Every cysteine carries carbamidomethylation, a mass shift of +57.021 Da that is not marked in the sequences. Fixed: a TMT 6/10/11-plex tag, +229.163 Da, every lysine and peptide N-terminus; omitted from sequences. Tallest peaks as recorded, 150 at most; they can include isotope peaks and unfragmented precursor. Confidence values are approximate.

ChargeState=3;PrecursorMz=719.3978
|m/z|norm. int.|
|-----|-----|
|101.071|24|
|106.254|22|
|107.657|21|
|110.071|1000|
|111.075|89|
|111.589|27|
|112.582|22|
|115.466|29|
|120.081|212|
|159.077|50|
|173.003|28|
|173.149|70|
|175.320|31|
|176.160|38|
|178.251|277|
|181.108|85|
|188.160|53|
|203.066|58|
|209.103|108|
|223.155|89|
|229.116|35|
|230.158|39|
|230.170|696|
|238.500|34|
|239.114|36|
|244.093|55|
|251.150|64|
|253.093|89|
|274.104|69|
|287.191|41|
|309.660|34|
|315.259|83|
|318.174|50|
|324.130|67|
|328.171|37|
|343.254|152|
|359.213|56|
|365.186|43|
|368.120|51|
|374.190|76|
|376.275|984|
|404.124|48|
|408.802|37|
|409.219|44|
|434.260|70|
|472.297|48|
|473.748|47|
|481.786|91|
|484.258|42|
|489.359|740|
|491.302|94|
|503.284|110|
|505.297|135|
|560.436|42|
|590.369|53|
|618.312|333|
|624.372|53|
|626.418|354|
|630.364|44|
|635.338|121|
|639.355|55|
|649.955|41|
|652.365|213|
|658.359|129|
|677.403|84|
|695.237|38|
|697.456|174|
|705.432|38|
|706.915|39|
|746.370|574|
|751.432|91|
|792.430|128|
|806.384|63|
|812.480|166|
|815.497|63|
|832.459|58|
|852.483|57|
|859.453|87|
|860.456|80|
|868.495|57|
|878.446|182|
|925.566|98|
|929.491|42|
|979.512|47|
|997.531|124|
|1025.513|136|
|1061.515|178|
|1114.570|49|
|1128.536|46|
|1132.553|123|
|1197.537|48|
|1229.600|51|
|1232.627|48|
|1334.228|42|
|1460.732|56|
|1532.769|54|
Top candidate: ICDQISDAVLDAHLK [99%]
Chemical formula: C88[13C]8H160N22[15N]2O29S; Error: +0.1 ppm; Share of listed intensity explained: 60%; Bond coverage: 13 of 14; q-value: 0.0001; From protein: S-adenosylmethionine synthase isoform type-1 (MAT1A, Q00266); Protein positions: 33-47; Protein's organism: Homo sapiens; Neutral mass: 2155.172 Da
Matched peaks: 376.275 y1 +K, 489.359 y2 +L, 626.418 y3 +H, 697.456 y4 +A, 812.480 y5 +D, 925.566 y6 +L, 343.254 b1 +I, 503.284 b2 +C, 618.312 b3 +D, 746.370 b4 +Q, 859.453 b5 +I, 1061.515 b7 +SD, 1132.553 b8 +A, 315.259 a1, 181.108 internal AH-28, 203.066 internal SD, 209.103 internal AH, 223.155 internal HL-28, 229.116 internal LD, 244.093 internal DQ, 251.150 internal HL, 274.104 internal SDA, 324.130 internal DAH, 404.124 internal CDQ, 101.071 Q immonium, 110.071 H immonium, 230.170 intact tag, 111.075 H immonium M+1, 860.456 b5 M+1

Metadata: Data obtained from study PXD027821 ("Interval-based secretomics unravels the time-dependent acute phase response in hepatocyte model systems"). Organism: Homo sapiens. Sample details: material: secretome (cell culture supernatant). Digest: trypsin. The data come from Q Exactive.